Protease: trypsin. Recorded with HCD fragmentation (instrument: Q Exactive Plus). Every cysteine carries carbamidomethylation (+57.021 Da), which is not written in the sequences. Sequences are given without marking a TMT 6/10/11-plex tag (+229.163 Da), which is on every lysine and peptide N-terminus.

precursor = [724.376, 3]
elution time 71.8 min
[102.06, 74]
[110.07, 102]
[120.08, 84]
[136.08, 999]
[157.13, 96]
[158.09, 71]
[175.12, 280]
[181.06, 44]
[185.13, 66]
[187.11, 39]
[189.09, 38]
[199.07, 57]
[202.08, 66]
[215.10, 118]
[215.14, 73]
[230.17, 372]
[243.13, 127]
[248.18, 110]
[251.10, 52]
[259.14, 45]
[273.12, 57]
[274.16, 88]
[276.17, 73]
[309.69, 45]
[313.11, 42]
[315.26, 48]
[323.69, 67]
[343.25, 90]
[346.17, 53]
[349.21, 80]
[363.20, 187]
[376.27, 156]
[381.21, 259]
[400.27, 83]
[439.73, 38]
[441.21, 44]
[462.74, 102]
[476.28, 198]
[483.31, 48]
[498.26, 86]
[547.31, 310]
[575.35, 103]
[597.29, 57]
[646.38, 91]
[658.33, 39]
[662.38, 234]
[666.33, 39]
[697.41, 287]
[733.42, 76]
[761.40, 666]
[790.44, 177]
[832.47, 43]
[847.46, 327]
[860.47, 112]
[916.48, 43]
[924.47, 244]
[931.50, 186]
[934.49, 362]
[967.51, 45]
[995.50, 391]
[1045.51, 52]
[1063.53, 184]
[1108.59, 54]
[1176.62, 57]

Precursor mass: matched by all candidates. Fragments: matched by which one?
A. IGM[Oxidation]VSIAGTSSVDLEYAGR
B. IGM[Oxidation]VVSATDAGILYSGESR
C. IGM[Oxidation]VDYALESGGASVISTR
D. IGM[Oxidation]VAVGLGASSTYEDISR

C
Matching the b and y ions to the spectrum gives 6 for A, 8 for B, 20 for C and 5 for D.

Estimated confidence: secure, 99%
Marked peaks: 102.06 [E immonium], 136.08 [Y immonium], 157.13 [int. AL-CO], 158.09 [y1-NH3], 175.12 [y1], 185.13 [int. AL], 187.11 [int. SV], 189.09 [int. ST], 202.08 [int. SGG], 215.10 [int. VD], 215.14 [int. LE-CO], 230.17 [tag ion], 243.13 [int. LE], 259.14 [y2-NH3], 273.12 [int. SGGA], 276.17 [y2], 315.26 [a1], 343.25 [b1], 346.17 [y3-NH3], 363.20 [y3], 400.27 [b2], 476.28 [y4], 483.31 [b3-CH4SO], 547.31 [b3], 575.35 [y5], 646.38 [b4], 662.38 [y6], 697.41 [b5-CH4SO], 733.42 [y7], 761.40 [b5], 790.44 [y8], 847.46 [y9], 860.47 [b6-CH4SO], 916.48 [y10-H2O], 924.47 [b6], 931.50 [b7-CH4SO], 934.49 [y10], 967.51 [a7], 995.50 [b7], 1063.53 [y11], 1108.59 [b8], 1176.62 [y12]